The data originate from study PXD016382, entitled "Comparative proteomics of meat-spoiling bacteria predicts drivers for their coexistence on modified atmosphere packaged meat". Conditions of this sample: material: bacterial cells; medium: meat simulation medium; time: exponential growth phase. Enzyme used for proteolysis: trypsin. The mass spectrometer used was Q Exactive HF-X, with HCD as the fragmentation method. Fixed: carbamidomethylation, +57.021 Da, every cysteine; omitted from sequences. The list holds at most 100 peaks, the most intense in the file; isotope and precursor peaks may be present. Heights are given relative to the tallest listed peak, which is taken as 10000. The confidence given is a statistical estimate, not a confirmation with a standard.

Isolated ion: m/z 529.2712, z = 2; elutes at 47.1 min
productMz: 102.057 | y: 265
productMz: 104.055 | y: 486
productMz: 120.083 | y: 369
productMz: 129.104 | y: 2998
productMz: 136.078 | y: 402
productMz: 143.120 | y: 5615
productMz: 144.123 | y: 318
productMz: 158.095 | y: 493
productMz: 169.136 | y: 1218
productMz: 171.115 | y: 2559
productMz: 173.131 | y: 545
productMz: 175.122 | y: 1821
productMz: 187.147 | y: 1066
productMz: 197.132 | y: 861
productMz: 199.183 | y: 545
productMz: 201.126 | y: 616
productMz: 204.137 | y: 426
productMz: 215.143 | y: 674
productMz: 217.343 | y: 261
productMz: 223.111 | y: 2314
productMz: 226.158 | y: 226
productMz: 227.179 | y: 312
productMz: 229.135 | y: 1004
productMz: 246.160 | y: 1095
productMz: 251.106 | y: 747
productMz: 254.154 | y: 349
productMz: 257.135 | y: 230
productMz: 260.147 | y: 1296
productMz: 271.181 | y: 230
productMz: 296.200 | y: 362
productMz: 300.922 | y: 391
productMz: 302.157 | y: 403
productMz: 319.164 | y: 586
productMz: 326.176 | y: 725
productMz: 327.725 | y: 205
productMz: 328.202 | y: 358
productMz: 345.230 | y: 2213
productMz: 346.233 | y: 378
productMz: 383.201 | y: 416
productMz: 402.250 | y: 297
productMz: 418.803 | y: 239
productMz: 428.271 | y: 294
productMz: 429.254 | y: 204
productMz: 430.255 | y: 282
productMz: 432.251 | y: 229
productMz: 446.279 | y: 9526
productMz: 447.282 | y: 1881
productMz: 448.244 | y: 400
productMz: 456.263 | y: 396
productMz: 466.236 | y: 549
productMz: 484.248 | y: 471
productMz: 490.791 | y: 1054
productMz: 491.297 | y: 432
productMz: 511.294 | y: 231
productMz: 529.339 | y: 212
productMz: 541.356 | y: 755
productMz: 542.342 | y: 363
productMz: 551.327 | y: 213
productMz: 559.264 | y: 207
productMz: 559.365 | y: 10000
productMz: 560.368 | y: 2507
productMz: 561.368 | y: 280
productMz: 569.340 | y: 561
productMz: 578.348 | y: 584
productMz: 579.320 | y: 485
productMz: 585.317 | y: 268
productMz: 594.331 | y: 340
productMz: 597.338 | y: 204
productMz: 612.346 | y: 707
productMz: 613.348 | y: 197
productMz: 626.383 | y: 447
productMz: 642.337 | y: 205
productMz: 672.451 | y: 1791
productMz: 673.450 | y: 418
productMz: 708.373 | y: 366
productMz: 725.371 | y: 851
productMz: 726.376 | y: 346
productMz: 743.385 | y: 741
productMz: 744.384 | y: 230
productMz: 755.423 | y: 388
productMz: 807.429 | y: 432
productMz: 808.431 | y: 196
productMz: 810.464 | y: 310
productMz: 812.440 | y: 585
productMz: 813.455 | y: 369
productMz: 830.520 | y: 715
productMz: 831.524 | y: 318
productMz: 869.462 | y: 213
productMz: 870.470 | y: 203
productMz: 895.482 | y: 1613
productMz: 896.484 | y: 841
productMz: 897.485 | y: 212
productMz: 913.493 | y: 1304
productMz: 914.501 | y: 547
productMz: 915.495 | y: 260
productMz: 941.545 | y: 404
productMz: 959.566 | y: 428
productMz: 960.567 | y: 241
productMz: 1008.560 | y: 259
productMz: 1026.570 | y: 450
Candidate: SYVEFLN(+0.98)GK
ID confidence: leaning, 75%
Also possible: -
Fragment matches: {"204.137": "y2", "319.164": "y3", "432.251": "y4", "579.320": "y5", "708.373": "y6", "807.429": "y7", "251.106": "b2", "129.104": "y1-H2O", "223.111": "a2", "102.057": "imm. E", "120.083": "imm. F", "136.078": "imm. Y", "808.431": "y7+i"}